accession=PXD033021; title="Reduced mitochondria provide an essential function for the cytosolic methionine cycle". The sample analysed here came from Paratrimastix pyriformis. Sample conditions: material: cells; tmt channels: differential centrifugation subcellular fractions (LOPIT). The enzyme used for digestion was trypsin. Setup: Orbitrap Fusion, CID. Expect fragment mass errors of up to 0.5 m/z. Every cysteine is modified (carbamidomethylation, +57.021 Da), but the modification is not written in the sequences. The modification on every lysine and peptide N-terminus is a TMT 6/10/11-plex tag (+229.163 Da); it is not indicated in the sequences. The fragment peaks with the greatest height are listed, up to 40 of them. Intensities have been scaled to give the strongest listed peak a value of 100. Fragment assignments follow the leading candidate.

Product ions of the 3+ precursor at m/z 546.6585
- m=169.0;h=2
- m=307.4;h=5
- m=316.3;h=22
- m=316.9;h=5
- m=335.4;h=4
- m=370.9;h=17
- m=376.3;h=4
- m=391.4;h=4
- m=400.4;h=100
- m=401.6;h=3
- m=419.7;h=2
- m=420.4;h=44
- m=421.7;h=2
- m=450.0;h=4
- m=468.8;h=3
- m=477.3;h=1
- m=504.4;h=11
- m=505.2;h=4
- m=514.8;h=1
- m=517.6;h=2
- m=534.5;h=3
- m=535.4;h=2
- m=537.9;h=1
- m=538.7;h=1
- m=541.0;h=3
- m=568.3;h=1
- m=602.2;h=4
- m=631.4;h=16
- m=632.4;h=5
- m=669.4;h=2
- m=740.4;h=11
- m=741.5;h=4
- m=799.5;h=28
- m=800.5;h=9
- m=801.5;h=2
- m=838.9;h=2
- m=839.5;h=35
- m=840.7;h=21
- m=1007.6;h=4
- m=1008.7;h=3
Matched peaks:
- 376.3: y1+
- 534.5: y3+
- 631.4: y4+
- 316.3: y4++
- 799.5: y6+
- 400.4: y6++
- 450.0: y7++
- 669.4: b4+
- 740.4: b5+
- 370.9: b5++
- 839.5: b6+
- 420.4: b6++
- 468.8: b7++
- 1007.6: b8+
- 504.4: b8++
- 391.4: y6-H2O++
- 541.0: precursor-H2O+++
- 632.4: y4+ isotope
- 741.5: b5+ isotope
- 800.5: y6+ isotope
- 840.7: b6+ isotope
- 1008.7: b8+ isotope
Interpretation: EPNVAVPAPGTK
Conf.: 0.99
Runners-up: none
Calculated monoisotopic mass: 1636.9554 Da | Backbone bonds with an ion: 7 of 11 | Protein: Sec16 Sec23-binding domain-containing protein (PAPYR_5208, A0ABQ8ULS4) | Location: 152-163 | Protein's organism: Paratrimastix pyriformis